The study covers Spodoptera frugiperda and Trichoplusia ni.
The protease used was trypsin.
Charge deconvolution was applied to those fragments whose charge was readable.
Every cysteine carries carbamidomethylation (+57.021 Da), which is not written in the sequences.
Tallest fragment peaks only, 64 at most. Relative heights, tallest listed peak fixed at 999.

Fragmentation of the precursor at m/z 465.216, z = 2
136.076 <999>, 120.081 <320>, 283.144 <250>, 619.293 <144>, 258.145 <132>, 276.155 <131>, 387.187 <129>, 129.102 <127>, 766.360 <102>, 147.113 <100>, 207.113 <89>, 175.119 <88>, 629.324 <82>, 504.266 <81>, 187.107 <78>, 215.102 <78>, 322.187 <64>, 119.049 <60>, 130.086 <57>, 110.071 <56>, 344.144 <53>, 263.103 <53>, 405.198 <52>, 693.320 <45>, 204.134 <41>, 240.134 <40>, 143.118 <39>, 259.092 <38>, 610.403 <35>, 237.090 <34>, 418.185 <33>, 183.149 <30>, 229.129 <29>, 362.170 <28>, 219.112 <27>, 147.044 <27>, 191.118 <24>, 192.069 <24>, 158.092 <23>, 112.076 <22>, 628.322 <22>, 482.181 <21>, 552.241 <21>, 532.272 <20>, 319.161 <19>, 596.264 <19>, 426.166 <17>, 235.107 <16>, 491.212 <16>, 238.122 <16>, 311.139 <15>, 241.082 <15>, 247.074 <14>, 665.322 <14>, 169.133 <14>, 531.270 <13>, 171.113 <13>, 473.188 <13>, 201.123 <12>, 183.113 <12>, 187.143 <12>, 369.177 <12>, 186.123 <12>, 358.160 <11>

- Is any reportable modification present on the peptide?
  None.

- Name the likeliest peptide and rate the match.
  YFDVEEK
Match probability: 0.99
Alternative assignments: n/a

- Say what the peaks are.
  imm Y (136.076) | imm F (120.081) | a2 (283.144) | y5 (619.293) | y2-H2O (258.145) | y2 (276.155) | y3-H2O (387.187) | y1-H2O (129.102) | y6 (766.360) | y1 (147.113) | y4 (504.266) | internal DV-CO (187.107) | internal DV (215.102) | y1-NH3 (130.086) | internal DVE (344.144) | internal FD (263.103) | y3 (405.198) | internal EE (259.092) | internal FDV (362.170) | b3 (426.166) | internal FD-CO (235.107) | internal FDVE (491.212) | b2 (311.139) | internal EE-H2O (241.082) | internal DVEE (473.188) | internal VEE (358.160)